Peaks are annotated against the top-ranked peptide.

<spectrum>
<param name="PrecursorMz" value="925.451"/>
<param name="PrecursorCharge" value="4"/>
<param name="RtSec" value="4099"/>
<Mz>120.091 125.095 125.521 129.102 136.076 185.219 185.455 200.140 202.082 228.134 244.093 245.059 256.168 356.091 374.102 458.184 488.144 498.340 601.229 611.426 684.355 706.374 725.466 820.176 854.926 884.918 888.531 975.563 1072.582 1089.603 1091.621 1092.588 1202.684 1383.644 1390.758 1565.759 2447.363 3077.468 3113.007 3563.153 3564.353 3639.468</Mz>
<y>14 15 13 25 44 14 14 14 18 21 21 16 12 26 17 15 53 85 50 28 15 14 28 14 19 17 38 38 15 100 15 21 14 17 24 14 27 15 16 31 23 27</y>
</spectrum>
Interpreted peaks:
y4 498.340
y5 +L 611.426
y6 +N 725.466
y7 +Y 888.531
y8 +S 975.563
y9 +N 1089.603
y10 +L 1202.684
y12 +ST 1390.758
b2 +C[+39.9949]T 245.059
b3 +E 374.102
b4 +N 488.144
b5 +L 601.229
y9-NH3 1072.582
b3-H2O 356.091
int. NL-CO 200.140
int. NS 202.082
int. NL 228.134
int. EN 244.093
immonium Y 136.076
Best hit: C[+39.9949]TENLDDPSSADVYKPSLGYISTLNSYNLPILR (confidence 0.40)

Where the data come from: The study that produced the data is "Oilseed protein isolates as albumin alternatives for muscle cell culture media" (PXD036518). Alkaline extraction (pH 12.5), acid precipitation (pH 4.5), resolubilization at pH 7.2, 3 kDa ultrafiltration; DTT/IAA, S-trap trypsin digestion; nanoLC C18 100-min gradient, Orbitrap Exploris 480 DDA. Sample conditions: organism: Brassica napus; material: rapeseed protein isolate; extract: alkaline extraction, acid precipitation, soluble at pH 7.2, ultrafiltration 3 kDa. Digestion of the proteins employed trypsin. Measured on Orbitrap Exploris 480 (HCD).